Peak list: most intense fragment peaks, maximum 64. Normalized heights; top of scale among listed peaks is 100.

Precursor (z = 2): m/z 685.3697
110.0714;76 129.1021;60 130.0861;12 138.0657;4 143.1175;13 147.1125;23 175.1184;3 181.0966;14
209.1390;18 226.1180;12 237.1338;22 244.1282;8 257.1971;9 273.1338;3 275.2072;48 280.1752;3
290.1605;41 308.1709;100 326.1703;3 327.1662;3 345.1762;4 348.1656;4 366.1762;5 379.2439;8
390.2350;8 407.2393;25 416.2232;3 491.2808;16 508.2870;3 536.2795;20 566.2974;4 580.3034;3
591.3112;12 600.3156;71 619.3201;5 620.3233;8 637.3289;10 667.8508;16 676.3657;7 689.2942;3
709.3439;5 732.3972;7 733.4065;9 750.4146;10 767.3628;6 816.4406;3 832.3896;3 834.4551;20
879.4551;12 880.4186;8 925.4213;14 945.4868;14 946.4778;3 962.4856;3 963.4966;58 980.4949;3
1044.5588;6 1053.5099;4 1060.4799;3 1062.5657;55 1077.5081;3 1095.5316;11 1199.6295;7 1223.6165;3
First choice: GIHVETLETDKK, secure
Formula: C59H100N16O21 | Theoretical neutral mass: 1368.7249 Da | Matched intensity: 89% | Backbone bonds with an ion: 10 of 11 | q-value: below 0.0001 | From protein: Poly(A)-specific ribonuclease PARN (Parn, Q8VDG3) | Observed mass: 1368.725 Da | Residues the ladder does not order: G1-I2
Peak identities:
110.0714;76 [immonium H] 129.1021;60 [y1-18] 130.0861;12 [y1-17] 138.0657;4 [?] 143.1175;13 [a2] 147.1125;23 [y1] 175.1184;3 [?] 181.0966;14 [?]
209.1390;18 [int(HV-28)] 226.1180;12 [?] 237.1338;22 [int(HV)] 244.1282;8 [int(DK)] 257.1971;9 [y2-18] 273.1338;3 [?] 275.2072;48 [y2] 280.1752;3 [a3]
290.1605;41 [b3-18] 308.1709;100 [b3] 326.1703;3 [?] 327.1662;3 [int(TDK-18)] 345.1762;4 [int(TDK)] 348.1656;4 [int(HVE-18)] 366.1762;5 [int(HVE)] 379.2439;8 [a4]
390.2350;8 [y3] 407.2393;25 [b4] 416.2232;3 [?] 491.2808;16 [y4] 508.2870;3 [a5] 536.2795;20 [b5] 566.2974;4 [?] 580.3034;3 [?]
591.3112;12 [y10-18(2+)] 600.3156;71 [y10(2+)] 619.3201;5 [b6-18] 620.3233;8 [y5] 637.3289;10 [b6] 667.8508;16 [?] 676.3657;7 [precursor-18(2+)] 689.2942;3 [?]
709.3439;5 [?] 732.3972;7 [b7-18] 733.4065;9 [y6] 750.4146;10 [b7] 767.3628;6 [?] 816.4406;3 [y7-18] 832.3896;3 [?] 834.4551;20 [y7]
879.4551;12 [b8] 880.4186;8 [?] 925.4213;14 [?] 945.4868;14 [y8-18] 946.4778;3 [y8-17] 962.4856;3 [b9-18] 963.4966;58 [y8] 980.4949;3 [b9]
1044.5588;6 [y9-18] 1053.5099;4 [?] 1060.4799;3 [?] 1062.5657;55 [y9] 1077.5081;3 [?] 1095.5316;11 [b10] 1199.6295;7 [y10] 1223.6165;3 [b11]

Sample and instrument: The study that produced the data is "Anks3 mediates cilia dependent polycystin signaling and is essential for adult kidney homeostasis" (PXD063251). This one is from Mus musculus. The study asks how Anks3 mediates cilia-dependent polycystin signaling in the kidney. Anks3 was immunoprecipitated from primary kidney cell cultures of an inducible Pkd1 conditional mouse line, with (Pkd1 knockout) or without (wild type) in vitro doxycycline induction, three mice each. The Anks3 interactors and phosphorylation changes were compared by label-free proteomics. The sample: strain: Pkd1 flox/flox; Pax8rtTA; TetOCre; material: primary kidney cell culture; extract: anti-Anks3 immunoprecipitate, 75 kDa gel band. The sample was digested using trypsin. MS instrument: Q Exactive Plus.